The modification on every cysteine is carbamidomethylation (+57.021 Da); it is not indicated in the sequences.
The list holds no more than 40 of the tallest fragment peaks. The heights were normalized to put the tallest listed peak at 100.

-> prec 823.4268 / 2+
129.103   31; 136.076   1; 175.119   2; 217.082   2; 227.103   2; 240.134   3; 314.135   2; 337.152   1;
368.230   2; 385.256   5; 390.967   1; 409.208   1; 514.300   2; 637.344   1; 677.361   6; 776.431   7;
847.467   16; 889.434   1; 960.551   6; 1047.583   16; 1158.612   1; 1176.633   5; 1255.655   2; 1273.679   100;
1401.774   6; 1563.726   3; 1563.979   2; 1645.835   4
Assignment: DEKPESIAVYEPIR
Match confidence: 99%
Mods: none
Mass error: +1.9 ppm
Intensity explained: 81%
Bonds covered: 11 of 13
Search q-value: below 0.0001
Precursor neutral mass: 1644.839 Da
Stretches of unproven order: D1-E2, P12-I13
Peak identities:
1273.679	y11
847.467	y7
1047.583	y9
776.431	y6
960.551	y8
677.361	y5
1401.774	y12
385.256	y3
1176.633	y10
1645.835	prec
175.119	y1
314.135	internal PES
227.103	internal PE
368.230	y3-NH3
514.300	y4
217.082	a2
637.344	y11^2
136.076	imm(Y)
1158.612	y10-H2O

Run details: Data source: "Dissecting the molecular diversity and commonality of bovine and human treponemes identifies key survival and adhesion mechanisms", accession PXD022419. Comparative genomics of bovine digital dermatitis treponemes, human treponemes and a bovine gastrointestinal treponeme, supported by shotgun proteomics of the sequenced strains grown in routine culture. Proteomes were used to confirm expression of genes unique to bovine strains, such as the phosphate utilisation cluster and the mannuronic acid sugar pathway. The sample: organism: Treponema phagedenis; material: cell pellet. Protease: trypsin. Instrument used: Q Exactive.